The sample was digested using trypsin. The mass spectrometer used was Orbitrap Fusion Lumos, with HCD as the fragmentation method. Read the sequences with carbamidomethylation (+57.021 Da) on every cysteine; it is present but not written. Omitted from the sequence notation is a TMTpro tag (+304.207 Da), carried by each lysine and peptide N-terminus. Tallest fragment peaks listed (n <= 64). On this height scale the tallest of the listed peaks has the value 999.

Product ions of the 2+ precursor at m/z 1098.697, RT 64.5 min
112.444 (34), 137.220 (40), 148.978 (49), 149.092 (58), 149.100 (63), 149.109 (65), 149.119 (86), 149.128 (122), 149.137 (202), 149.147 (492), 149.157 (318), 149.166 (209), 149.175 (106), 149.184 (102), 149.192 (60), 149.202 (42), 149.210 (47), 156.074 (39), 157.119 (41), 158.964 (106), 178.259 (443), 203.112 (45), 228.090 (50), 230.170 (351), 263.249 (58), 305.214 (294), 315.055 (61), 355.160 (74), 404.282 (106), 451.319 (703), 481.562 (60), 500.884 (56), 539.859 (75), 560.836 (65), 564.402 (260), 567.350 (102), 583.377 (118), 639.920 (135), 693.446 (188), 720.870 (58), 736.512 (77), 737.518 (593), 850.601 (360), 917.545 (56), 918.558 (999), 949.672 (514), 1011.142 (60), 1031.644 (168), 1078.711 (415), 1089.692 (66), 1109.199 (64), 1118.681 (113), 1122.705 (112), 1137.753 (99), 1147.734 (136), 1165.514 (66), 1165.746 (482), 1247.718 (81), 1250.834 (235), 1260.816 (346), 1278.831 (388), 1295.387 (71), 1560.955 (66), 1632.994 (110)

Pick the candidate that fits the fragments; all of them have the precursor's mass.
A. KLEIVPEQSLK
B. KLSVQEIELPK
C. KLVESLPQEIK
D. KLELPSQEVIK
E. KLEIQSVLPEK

C: KLVESLPQEIK. Matching b and y ions: 5 for A, 3 for B, 16 for C, 5 for D and 3 for E.

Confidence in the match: 0.99
Ion assignments: 451.319 is y1, 564.402 is y2, 693.446 is y3, 918.558 is y5, 1031.644 is y6, 1118.681 is y7, 1247.718 is y8, 737.518 is b1, 850.601 is b2, 949.672 is b3, 1078.711 is b4, 1165.746 is b5, 583.377 is b5 2+, 1278.831 is b6, 639.920 is b6 2+, 1632.994 is b9, 1147.734 is b5-H2O, 1260.816 is b6-H2O, 1137.753 is a5, 1250.834 is a6, 1089.692 is prec-H2O 2+, 355.160 is internal-PQE, 305.214 is tag ion